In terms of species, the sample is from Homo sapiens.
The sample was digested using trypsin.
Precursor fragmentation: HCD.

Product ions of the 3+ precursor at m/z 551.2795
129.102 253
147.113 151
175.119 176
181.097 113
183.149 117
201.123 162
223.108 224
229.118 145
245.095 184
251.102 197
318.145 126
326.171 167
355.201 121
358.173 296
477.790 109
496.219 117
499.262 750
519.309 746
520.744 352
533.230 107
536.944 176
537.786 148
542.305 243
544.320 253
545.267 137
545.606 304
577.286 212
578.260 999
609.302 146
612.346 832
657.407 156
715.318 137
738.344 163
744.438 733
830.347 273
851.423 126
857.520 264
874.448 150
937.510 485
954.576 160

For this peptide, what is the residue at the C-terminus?
Lysine (K).

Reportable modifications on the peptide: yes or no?
Yep: carbamylation on the N-terminus and carbamidomethylation on C12.

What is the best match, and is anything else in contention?
[Carbamyl]-RIADIPIDHPSC[Carbamidomethyl]SK
Estimated probability: 99%

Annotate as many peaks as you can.
y1	147.113
y5	578.260
y6	715.318
y7	830.347
y9++	520.744
y10++	577.286
b4	499.262
b5	612.346
b6++	355.201
b8	937.510
b9++	537.786
y1-H2O	129.102
precursor-NH3+++	545.606
internal DI-CO	201.123
internal DI	229.118
internal DIP	326.171

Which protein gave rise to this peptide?
Smad nuclear-interacting protein 1 (SNIP1, Q8TAD8), residues 288 to 301.

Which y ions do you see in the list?
y1, y5, y6, y7, y9 and y10.

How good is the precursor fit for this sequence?
The theoretical value, m/z 551.2789, yields a relative error of +1.1 ppm.

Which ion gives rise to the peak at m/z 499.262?
m/z 499.262 is b4: the first 4 residues (RIAD), charge 1+.